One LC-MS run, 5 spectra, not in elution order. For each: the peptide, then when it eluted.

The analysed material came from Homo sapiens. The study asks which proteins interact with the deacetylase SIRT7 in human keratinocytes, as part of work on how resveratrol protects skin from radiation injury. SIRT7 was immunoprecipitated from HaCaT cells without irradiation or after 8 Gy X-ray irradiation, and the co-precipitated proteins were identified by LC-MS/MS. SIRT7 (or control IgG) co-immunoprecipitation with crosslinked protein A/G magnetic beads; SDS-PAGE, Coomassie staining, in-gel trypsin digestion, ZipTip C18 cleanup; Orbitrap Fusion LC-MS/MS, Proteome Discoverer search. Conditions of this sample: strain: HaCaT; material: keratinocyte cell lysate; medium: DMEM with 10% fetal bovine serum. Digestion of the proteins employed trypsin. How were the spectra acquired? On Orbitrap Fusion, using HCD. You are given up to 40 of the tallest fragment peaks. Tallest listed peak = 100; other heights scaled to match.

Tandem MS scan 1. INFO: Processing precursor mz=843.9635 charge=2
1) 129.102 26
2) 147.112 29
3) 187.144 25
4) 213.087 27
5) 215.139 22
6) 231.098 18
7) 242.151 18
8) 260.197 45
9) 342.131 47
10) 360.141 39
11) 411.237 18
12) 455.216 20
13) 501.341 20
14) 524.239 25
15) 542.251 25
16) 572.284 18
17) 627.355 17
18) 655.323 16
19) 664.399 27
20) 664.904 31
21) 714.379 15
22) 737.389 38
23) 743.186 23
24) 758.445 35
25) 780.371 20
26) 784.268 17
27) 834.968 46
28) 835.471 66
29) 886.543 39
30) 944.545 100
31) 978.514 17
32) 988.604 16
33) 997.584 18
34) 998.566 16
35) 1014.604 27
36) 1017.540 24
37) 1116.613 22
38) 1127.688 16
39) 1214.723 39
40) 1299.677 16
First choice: ETELSLQKEQLQLK, 0.99
Marked peaks:
1) 129.102 26 y1-H2O
2) 147.112 29 y1
3) 187.144 25 unassigned
4) 213.087 27 b2-H2O
5) 215.139 22 unassigned
6) 231.098 18 b2
7) 242.151 18 int(LQ)
8) 260.197 45 y2
9) 342.131 47 b3-H2O
10) 360.141 39 b3
11) 411.237 18 unassigned
12) 455.216 20 b4-H2O
13) 501.341 20 y4
14) 524.239 25 unassigned
15) 542.251 25 b5-H2O
16) 572.284 18 unassigned
17) 627.355 17 unassigned
18) 655.323 16 b6-H2O
19) 664.399 27 y11^2
20) 664.904 31 y11^2 M+1
21) 714.379 15 b12^2
22) 737.389 38 unassigned
23) 743.186 23 unassigned
24) 758.445 35 y6
25) 780.371 20 unassigned
26) 784.268 17 unassigned
27) 834.968 46 precursor-H2O^2
28) 835.471 66 precursor-H2O^2 M+1
29) 886.543 39 y7
30) 944.545 100 unassigned
31) 978.514 17 unassigned
32) 988.604 16 unassigned
33) 997.584 18 y8-NH3
34) 998.566 16 unassigned
35) 1014.604 27 y8
36) 1017.540 24 unassigned
37) 1116.613 22 unassigned
38) 1127.688 16 y9
39) 1214.723 39 y10
40) 1299.677 16 b11
Recorded at 45.7 min

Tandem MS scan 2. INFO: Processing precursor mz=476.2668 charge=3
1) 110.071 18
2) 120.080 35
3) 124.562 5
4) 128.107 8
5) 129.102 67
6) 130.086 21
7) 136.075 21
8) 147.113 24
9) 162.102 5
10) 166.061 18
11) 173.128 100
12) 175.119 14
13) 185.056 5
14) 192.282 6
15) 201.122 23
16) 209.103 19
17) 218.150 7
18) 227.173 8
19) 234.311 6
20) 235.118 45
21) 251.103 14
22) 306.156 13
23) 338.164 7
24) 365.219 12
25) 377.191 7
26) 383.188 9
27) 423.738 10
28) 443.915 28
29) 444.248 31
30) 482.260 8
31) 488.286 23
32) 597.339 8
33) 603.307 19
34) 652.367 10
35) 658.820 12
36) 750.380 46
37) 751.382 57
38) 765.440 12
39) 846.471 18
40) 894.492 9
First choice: PHAFKPGDLVFAK, 0.99
Marked peaks:
1) 110.071 18 immonium H
2) 120.080 35 immonium F
3) 124.562 5 unassigned
4) 128.107 8 unassigned
5) 129.102 67 y1-H2O
6) 130.086 21 y1-NH3
7) 136.075 21 unassigned
8) 147.113 24 y1
9) 162.102 5 unassigned
10) 166.061 18 unassigned
11) 173.128 100 unassigned
12) 175.119 14 unassigned
13) 185.056 5 unassigned
14) 192.282 6 unassigned
15) 201.122 23 y2-NH3
16) 209.103 19 unassigned
17) 218.150 7 y2
18) 227.173 8 unassigned
19) 234.311 6 unassigned
20) 235.118 45 b2
21) 251.103 14 unassigned
22) 306.156 13 b3
23) 338.164 7 unassigned
24) 365.219 12 y3
25) 377.191 7 unassigned
26) 383.188 9 unassigned
27) 423.738 10 y8^2
28) 443.915 28 y12^3
29) 444.248 31 y12^3 M+1
30) 482.260 8 b9^2
31) 488.286 23 unassigned
32) 597.339 8 unassigned
33) 603.307 19 unassigned
34) 652.367 10 unassigned
35) 658.820 12 unassigned
36) 750.380 46 unassigned
37) 751.382 57 unassigned
38) 765.440 12 unassigned
39) 846.471 18 y8
40) 894.492 9 unassigned
Recorded at 41.4 min

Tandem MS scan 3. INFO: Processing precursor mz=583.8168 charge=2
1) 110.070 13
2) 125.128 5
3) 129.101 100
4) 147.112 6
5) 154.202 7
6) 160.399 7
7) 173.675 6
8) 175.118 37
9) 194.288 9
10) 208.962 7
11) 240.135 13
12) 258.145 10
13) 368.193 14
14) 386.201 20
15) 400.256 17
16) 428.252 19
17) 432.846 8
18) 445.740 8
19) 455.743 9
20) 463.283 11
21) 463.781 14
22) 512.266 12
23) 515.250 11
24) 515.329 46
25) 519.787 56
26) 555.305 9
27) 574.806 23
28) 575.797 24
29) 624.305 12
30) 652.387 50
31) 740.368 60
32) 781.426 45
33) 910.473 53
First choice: GAKEEHGGLIR, 0.99
Marked peaks:
1) 110.070 13 immonium H
2) 125.128 5 unassigned
3) 129.101 100 unassigned
4) 147.112 6 unassigned
5) 154.202 7 unassigned
6) 160.399 7 unassigned
7) 173.675 6 unassigned
8) 175.118 37 y1
9) 194.288 9 unassigned
10) 208.962 7 unassigned
11) 240.135 13 b3-NH3
12) 258.145 10 int(KE)
13) 368.193 14 b4-H2O
14) 386.201 20 b4
15) 400.256 17 unassigned
16) 428.252 19 unassigned
17) 432.846 8 unassigned
18) 445.740 8 unassigned
19) 455.743 9 y8^2
20) 463.283 11 unassigned
21) 463.781 14 unassigned
22) 512.266 12 unassigned
23) 515.250 11 b5
24) 515.329 46 y5
25) 519.787 56 y9^2
26) 555.305 9 y10^2
27) 574.806 23 precursor-H2O^2
28) 575.797 24 unassigned
29) 624.305 12 unassigned
30) 652.387 50 y6
31) 740.368 60 unassigned
32) 781.426 45 y7
33) 910.473 53 y8
Recorded at 11.3 min

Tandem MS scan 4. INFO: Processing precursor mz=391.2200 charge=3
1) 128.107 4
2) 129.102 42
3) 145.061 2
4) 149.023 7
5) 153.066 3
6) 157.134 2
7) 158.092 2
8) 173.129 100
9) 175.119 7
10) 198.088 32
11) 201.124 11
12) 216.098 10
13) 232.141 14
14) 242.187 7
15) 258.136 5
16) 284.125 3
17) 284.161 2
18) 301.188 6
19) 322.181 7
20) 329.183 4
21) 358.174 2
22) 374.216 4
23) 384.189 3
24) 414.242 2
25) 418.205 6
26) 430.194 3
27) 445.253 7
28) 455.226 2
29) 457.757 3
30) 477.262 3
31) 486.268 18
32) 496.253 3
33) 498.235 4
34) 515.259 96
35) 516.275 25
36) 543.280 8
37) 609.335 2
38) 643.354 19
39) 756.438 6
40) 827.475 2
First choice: SLGSALKPGEGR, 0.99
Marked peaks:
1) 128.107 4 unassigned
2) 129.102 42 unassigned
3) 145.061 2 int(GS)
4) 149.023 7 unassigned
5) 153.066 3 unassigned
6) 157.134 2 unassigned
7) 158.092 2 y1-NH3
8) 173.129 100 a2
9) 175.119 7 y1
10) 198.088 32 int(GSA-H2O)
11) 201.124 11 b2
12) 216.098 10 int(GSA)
13) 232.141 14 y2
14) 242.187 7 int(LK)
15) 258.136 5 y5^2
16) 284.125 3 int(PGE)
17) 284.161 2 unassigned
18) 301.188 6 unassigned
19) 322.181 7 y6^2
20) 329.183 4 int(LGSA)
21) 358.174 2 unassigned
22) 374.216 4 unassigned
23) 384.189 3 unassigned
24) 414.242 2 y8^2
25) 418.205 6 y4
26) 430.194 3 unassigned
27) 445.253 7 unassigned
28) 455.226 2 unassigned
29) 457.757 3 y9^2
30) 477.262 3 y10-H2O^2
31) 486.268 18 y10^2
32) 496.253 3 unassigned
33) 498.235 4 y5-NH3
34) 515.259 96 y5
35) 516.275 25 unassigned
36) 543.280 8 unassigned
37) 609.335 2 unassigned
38) 643.354 19 y6
39) 756.438 6 y7
40) 827.475 2 y8
Recorded at 14.9 min

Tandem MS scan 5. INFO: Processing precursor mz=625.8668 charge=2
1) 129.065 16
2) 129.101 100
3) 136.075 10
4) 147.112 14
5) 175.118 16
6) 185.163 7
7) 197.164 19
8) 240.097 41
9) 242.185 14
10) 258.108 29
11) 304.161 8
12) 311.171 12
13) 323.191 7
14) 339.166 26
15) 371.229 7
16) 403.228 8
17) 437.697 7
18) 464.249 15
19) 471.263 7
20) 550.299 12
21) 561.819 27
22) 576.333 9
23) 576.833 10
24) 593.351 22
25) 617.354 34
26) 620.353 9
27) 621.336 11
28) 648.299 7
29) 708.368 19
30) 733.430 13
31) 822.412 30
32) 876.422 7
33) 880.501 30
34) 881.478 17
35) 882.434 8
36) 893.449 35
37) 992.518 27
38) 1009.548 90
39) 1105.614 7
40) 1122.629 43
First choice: KIEFLRPGYK, 0.99
Marked peaks:
1) 129.065 16 unassigned
2) 129.101 100 y1-H2O
3) 136.075 10 immonium Y
4) 147.112 14 y1
5) 175.118 16 unassigned
6) 185.163 7 unassigned
7) 197.164 19 unassigned
8) 240.097 41 unassigned
9) 242.185 14 b2
10) 258.108 29 unassigned
11) 304.161 8 unassigned
12) 311.171 12 unassigned
13) 323.191 7 unassigned
14) 339.166 26 unassigned
15) 371.229 7 b3
16) 403.228 8 unassigned
17) 437.697 7 unassigned
18) 464.249 15 y4
19) 471.263 7 unassigned
20) 550.299 12 unassigned
21) 561.819 27 y9^2
22) 576.333 9 unassigned
23) 576.833 10 unassigned
24) 593.351 22 unassigned
25) 617.354 34 precursor-NH3^2
26) 620.353 9 y5
27) 621.336 11 unassigned
28) 648.299 7 unassigned
29) 708.368 19 unassigned
30) 733.430 13 y6
31) 822.412 30 unassigned
32) 876.422 7 unassigned
33) 880.501 30 y7
34) 881.478 17 unassigned
35) 882.434 8 unassigned
36) 893.449 35 unassigned
37) 992.518 27 y8-NH3
38) 1009.548 90 y8
39) 1105.614 7 y9-NH3
40) 1122.629 43 y9
Likely also present: EQVANSAFVER/2 at m/z 625.31, with 175.118 [y1]; 258.108 [b2]; 304.161 [y2]; 403.228 [y3]; 550.299 [y4]; 621.336 [y5]; 708.368 [y6]; 822.412 [y7]; 893.449 [y8]
Recorded at 25.2 min